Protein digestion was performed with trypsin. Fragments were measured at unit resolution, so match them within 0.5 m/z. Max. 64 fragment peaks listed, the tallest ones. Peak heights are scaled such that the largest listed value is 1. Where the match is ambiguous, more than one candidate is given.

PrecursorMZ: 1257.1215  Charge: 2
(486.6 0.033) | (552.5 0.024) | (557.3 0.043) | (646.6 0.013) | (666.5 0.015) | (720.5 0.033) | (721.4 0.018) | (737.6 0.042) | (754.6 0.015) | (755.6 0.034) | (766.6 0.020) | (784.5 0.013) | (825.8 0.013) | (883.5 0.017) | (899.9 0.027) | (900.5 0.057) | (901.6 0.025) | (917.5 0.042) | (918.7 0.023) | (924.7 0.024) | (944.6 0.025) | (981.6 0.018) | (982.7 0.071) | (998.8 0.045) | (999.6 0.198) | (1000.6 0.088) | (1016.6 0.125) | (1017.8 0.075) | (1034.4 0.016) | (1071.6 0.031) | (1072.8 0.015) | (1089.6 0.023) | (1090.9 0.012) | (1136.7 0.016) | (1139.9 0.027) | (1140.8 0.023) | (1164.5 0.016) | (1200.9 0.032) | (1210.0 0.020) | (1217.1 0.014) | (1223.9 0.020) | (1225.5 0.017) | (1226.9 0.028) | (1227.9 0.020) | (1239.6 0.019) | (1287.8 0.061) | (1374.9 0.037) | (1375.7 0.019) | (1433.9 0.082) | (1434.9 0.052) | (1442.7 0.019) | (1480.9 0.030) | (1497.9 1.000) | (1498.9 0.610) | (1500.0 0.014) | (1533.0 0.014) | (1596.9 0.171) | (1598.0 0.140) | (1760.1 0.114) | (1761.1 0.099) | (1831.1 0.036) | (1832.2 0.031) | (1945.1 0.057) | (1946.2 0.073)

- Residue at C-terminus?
  The residue is arginine (R).

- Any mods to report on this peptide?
  Yes, the peptide bears oxidation on M15 and a heavy SILAC label on R23.

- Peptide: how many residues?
  23 amino acid residues.

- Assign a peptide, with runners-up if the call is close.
  GNAQVVNAYVPLSEM(+15.99)FGYATSLR(+10.01)
P(correct): 99%
Other candidates: n/a

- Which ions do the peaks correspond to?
  y4+ 486.6; b6-NH3+ 552.5; y5+ 557.3; b7-NH3+ 666.5; y6+ 720.5; y6+ M+1 721.4; b8-NH3+ 737.6; b9-NH3+ 900.5; b9-NH3+ M+1 901.6; b9+ 917.5; b9+ M+1 918.7; y8+ 924.7; b10-H2O+ 998.8; b10-NH3+ 999.6; b10-NH3+ M+1 1000.6; b10+ 1016.6; b10+ M+1 1017.8; y9+ 1071.6; y9+ M+1 1072.8; y10+ 1200.9; b12+ 1226.9; b12+ M+1 1227.9; y11+ 1287.8; y13-NH3+ 1480.9; y13+ 1497.9; y13+ M+1 1498.9; y14+ 1596.9; y14+ M+1 1598.0; y15+ 1760.1; y15+ M+1 1761.1; y16+ 1831.1; y16+ M+1 1832.2; y17+ 1945.1; y17+ M+1 1946.2